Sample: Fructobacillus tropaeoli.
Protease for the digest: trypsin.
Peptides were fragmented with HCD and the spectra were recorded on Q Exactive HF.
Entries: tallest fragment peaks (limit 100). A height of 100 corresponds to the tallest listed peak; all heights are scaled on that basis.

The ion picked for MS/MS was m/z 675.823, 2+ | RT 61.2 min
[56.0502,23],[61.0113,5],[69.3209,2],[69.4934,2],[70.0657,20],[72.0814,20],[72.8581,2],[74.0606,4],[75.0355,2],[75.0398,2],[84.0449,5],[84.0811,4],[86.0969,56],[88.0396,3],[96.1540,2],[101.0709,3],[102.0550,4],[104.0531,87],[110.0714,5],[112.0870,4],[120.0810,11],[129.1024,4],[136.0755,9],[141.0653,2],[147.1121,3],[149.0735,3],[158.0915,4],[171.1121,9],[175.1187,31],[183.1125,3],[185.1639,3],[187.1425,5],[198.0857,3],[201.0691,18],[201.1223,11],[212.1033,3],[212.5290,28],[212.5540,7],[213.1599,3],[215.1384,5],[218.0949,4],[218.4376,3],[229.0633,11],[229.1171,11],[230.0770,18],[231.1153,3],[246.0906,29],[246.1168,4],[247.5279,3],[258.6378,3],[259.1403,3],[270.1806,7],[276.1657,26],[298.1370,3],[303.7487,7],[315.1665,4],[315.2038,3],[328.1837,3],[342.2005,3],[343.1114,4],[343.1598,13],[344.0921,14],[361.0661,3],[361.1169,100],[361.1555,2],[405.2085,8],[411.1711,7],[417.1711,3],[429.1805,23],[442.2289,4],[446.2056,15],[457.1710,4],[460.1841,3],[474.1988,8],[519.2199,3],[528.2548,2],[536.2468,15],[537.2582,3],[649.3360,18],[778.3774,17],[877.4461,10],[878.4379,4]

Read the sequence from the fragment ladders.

The precursor m/z of 675.823 at charge 2+ translates to a neutral mass of 1349.631 Da.

For the y series, read from the C-terminus and start from water plus a proton (19.018):
y1 175.1187: +156.1009 = R
y2 276.1657: +101.0470 = T
y3 405.2085: +129.0428 = E
y4 536.2468: +131.0383 = M
y5 649.3360: +113.0892 = L/I
y6 778.3774: +129.0414 = E
y7 877.4461: +99.0687 = V
Going from the last y ion to the whole peptide (MH+): 473.19 = a gap that this step does not resolve

b ions, from the N-terminus, starting at a proton (1.007):
b2 246.0906: +245.0833 = possibly M + N
b3 361.1169: +115.0263 = D
b4 474.1988: +113.0819 = L/I

These steps get as far as <gap 245.0833>DLVELMETR, leaving the gaps open. Mass does not tell L from I, so L stands for either.

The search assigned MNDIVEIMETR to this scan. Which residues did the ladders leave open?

MN accounts for the 245.0833 gap (calc. 245.083).
Whole peptide: calculated 1349.632 Da, measured 1349.631.

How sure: 0.99
Fragment matches:
72.0814,V immonium
74.0606,T immonium
84.0449,E-H2O immonium
86.0969,L/I immonium
88.0396,D immonium
102.0550,E immonium
104.0531,M immonium
112.0870,R-NH3 immonium
158.0915,y1-NH3
175.1187,y1
185.1639,int IV-CO
201.1223,int DI-CO
213.1599,int IV
218.0949,a2
229.0633,b2-NH3
229.1171,int DI
230.0770,int ND
246.0906,b2
259.1403,y2-NH3
276.1657,y2
328.1837,int DIV
342.2005,int IVE
343.1114,b3-H2O
343.1598,int NDI
344.0921,b3-NH3
361.1169,b3
405.2085,y3
442.2289,int NDIV
446.2056,a4
457.1710,b4-NH3
474.1988,b4
519.2199,y4-NH3
536.2468,y4
649.3360,y5
778.3774,y6
877.4461,y7